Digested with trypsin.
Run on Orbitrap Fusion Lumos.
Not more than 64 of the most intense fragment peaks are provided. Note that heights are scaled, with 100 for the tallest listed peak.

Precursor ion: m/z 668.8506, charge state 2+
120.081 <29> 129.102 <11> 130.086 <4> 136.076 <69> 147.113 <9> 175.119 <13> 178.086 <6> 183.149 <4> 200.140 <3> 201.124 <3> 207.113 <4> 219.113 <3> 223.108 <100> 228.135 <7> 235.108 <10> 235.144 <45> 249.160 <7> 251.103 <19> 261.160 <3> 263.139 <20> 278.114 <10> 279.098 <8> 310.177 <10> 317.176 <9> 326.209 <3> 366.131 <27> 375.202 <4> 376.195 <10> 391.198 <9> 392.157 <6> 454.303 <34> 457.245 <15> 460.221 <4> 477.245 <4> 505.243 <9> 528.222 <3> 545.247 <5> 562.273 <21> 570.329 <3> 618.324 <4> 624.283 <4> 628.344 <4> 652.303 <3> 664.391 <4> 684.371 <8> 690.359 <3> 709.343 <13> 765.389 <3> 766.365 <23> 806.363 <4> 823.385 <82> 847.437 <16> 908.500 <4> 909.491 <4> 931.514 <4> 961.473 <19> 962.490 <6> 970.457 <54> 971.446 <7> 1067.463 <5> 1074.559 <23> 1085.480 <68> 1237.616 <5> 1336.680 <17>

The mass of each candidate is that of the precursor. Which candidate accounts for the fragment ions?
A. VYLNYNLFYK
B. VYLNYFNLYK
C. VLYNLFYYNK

VYLNYNLFYK (A).

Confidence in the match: almost certain
Fragment matches: y1 (147.11) | y2 (310.18) | y3 (457.25) | y4 (570.33) | y5 (684.37) | y6 (847.44) | y7 (961.47) | y8 (1074.56) | y9 (1237.62) | b2 (263.14) | y1-H2O (129.10) | y1-NH3 (130.09) | a2 (235.14) | internal NLF (375.20) | internal YLN (391.20) | internal NYN (392.16) | internal LNYN (505.24) | immonium F (120.08) | immonium Y (136.08)
Another precursor seems to contribute: SYDFGGFWSNR (2+), giving y1 (175.12) | b2 (251.10) | b3 (366.13) | y3 (376.20) | y4 (562.27) | y5 (709.34) | y6 (766.37) | y7 (823.39) | y8 (970.46) | y9 (1085.48)